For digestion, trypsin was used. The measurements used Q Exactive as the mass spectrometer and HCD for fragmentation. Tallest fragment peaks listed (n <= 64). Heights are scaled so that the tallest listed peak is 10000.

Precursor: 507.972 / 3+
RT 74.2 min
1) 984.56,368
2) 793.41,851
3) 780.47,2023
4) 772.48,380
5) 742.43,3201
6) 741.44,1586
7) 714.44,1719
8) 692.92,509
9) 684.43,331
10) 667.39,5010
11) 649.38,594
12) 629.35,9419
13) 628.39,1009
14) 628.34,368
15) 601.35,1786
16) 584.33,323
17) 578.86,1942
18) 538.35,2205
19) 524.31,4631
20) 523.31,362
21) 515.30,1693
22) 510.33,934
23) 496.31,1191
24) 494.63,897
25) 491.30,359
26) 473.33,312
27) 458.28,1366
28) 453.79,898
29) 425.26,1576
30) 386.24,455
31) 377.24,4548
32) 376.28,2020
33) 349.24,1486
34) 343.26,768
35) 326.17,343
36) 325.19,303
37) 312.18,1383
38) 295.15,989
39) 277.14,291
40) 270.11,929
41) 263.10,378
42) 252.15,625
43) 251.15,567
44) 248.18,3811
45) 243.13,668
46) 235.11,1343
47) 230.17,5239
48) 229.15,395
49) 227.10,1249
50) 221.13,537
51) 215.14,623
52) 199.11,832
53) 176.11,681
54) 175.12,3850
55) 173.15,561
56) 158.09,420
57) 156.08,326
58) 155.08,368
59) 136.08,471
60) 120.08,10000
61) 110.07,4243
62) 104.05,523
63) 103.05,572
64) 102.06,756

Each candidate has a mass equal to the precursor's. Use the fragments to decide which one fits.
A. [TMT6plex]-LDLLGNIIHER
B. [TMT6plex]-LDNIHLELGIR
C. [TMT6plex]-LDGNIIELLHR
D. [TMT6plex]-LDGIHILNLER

C: [TMT6plex]-LDGNIIELLHR. b and y ions with a match: 4 for A, 3 for B, 12 for C and 6 for D.

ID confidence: firm, 99%
Assigned peaks:
b4: 629.35
tag ion: 230.17
y5: 667.39
imm. H: 110.07
y1: 175.12
b5: 742.43
y4: 538.35
y6: 780.47
a4: 601.35
a5: 714.44
b3: 515.30
y3: 425.26
y2: 312.18
b2: 458.28
y2-17: 295.15
b1: 343.26
imm. E: 102.06
int. IE: 243.13
int. IE-28: 215.14
y5-18: 649.38
int. LH: 251.15
y1-17: 158.09
b7: 984.56
y5-18^2: 325.19